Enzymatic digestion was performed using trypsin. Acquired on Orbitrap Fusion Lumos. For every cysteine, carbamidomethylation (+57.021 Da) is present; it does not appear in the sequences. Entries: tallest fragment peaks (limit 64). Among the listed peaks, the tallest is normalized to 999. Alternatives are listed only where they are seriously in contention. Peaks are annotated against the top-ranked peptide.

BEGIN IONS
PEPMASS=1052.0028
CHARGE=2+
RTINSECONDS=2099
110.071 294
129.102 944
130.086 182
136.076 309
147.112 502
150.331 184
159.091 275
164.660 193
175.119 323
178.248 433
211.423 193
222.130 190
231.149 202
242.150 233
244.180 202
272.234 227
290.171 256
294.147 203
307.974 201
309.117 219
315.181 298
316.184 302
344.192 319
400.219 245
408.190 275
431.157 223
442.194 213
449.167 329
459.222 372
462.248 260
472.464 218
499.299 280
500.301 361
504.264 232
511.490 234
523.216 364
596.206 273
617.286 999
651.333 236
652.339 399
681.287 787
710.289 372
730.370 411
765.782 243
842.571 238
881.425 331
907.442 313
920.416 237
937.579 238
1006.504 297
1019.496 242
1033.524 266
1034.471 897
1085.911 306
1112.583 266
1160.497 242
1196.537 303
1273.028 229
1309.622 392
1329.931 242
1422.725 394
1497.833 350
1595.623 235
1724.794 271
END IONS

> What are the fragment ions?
{"y1": 147.112, "y2": 294.147, "y3": 408.190, "y4": 523.216, "y6": 681.287, "y8": 907.442, "b2": 315.181, "b3": 462.248, "b11": 1196.537, "b12": 1309.622, "b13": 1422.725, "y1-H2O": 129.102, "y1-NH3": 130.086, "y3-CH4SO": 344.192, "y4-CH4SO": 459.222, "y6-CH4SO": 617.286, "y7-CH4SO": 730.370, "imm(Y)": 136.076, "imm(W)": 159.091}

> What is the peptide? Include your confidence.
KWFGTNGNGAYLISADNM[Oxidation]K
Posterior probability: 99%
Close rivals: none

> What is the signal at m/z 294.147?
m/z: 294.147 | Ion: y2 | Description: the last 2 residues (MK), charge 1+

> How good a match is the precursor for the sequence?
Computed m/z 1052.0018, giving +0.9 ppm error.

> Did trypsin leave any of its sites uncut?
1 altogether: after K1.